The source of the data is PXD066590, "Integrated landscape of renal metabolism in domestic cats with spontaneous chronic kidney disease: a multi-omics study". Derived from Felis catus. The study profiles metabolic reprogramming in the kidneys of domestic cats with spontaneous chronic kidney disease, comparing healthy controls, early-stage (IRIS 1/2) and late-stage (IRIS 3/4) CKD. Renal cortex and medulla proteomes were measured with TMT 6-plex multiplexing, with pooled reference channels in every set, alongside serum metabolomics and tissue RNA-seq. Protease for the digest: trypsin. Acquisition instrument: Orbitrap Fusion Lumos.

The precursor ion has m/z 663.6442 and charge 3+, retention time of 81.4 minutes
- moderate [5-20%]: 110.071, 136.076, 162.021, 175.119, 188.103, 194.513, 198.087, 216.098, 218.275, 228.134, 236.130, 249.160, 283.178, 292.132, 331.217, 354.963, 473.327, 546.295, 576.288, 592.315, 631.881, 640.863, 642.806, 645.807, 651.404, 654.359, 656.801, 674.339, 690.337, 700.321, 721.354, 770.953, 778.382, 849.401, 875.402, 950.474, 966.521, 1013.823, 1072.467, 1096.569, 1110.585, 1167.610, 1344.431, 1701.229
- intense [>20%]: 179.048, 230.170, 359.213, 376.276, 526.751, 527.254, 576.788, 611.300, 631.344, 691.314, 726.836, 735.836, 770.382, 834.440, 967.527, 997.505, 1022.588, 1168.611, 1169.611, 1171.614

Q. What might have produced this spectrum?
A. [+229.1629]-GQMSHPGEVC[+57.0215]SALNLC[+57.0215]
Estimated probability: 99%

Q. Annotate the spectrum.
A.
ion	m/z
imm. H	110.071
y1	179.048
intact tag	230.170
y2	292.132
b8^2+	527.254
b3	546.295
b9^2+	576.788
b10^2+	656.801
b11-18^2+	691.314
b11^2+	700.321
b12-18^2+	726.836
b12^2+	735.836
b5	770.382
b14^2+	849.401